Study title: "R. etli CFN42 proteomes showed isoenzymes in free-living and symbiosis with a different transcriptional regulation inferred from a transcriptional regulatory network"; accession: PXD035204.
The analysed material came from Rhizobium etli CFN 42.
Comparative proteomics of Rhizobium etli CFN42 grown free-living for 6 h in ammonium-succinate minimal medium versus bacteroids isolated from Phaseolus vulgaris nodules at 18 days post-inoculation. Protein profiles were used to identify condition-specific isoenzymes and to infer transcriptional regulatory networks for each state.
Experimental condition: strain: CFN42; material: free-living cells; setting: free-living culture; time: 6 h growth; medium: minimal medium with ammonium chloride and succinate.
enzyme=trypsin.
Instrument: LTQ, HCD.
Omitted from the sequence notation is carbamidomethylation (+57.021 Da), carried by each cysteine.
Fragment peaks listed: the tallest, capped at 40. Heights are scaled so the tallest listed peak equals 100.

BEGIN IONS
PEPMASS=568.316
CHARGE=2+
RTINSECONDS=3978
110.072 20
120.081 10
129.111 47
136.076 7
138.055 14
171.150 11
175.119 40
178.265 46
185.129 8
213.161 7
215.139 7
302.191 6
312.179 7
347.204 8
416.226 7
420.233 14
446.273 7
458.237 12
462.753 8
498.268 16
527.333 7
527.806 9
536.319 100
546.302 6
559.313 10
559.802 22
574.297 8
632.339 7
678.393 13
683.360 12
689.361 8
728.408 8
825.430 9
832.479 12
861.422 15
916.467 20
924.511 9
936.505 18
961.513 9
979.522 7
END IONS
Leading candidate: RVSDALFATR
Probability: 0.90
Not ruled out: n/a
Mods: none; Cleavages seen: 4 of 9; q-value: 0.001; From protein: Adenine deaminase 1 (ade1, Q2K5M6); Protein positions: 346-355; Precursor neutral mass: 1134.617 Da
Fragment ions: 120.081 = Imm-F, 175.119 = y1, 347.204 = y3, 458.237 = b4, 559.313 = precursor-H2O^2, 559.802 = precursor-NH3^2, 678.393 = y6, 961.513 = b9, 979.522 = y9